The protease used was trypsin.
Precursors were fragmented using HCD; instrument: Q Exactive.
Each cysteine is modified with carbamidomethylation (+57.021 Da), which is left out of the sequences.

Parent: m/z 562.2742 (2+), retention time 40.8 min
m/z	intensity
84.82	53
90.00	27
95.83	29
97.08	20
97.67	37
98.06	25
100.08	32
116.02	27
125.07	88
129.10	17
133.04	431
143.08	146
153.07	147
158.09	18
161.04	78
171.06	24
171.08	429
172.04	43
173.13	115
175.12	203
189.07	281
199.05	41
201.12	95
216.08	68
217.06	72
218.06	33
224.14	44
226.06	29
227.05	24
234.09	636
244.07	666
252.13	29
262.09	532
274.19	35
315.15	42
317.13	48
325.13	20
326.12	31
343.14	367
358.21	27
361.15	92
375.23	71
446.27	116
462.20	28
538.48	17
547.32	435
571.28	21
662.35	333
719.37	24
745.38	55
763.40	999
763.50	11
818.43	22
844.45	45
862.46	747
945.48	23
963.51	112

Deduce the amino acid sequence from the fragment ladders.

Precursor m/z 562.2742 at 2+ works out to 1122.534 Da neutral mass.

From the C-terminus, the y series, with water plus one proton (19.018) as its origin:
y1 175.12: +156.10 = R
y2 274.19: +99.07 = V
y3 375.23: +101.04 = T
y4 446.27: +71.04 = A
y5 547.32: +101.05 = T
y6 662.35: +115.03 = D
y7 763.40: +101.05 = T
y8 862.46: +99.06 = V
y9 963.51: +101.05 = T
Spacing between the final y ion and MH+: 160.03 = C(+57.02)

With a proton (1.007) as the starting point, the b ladder from the N-terminus reads:
b2 262.09: +261.08 = a gap consistent with C(+57.02) + T, or M(+15.99) + N
b3 361.15: +99.06 = V
b4 462.20: +101.05 = T

The matched peptide reads CTVTDTATVR and has a calculated mass of 1122.534 Da.

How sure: near certain
Peak assignments:
  175.12 y1
  274.19 y2
  375.23 y3
  446.27 y4
  547.32 y5
  662.35 y6
  763.40 y7
  862.46 y8
  963.51 y9
  262.09 b2
  361.15 b3
  462.20 b4
  158.09 y1-NH3
  358.21 y3-NH3
  745.38 y7-H2O
  844.45 y8-H2O
  244.07 b2-H2O
  343.14 b3-H2O
  133.04 a1
  234.09 a2
  173.13 internal TV-CO
  201.12 internal TV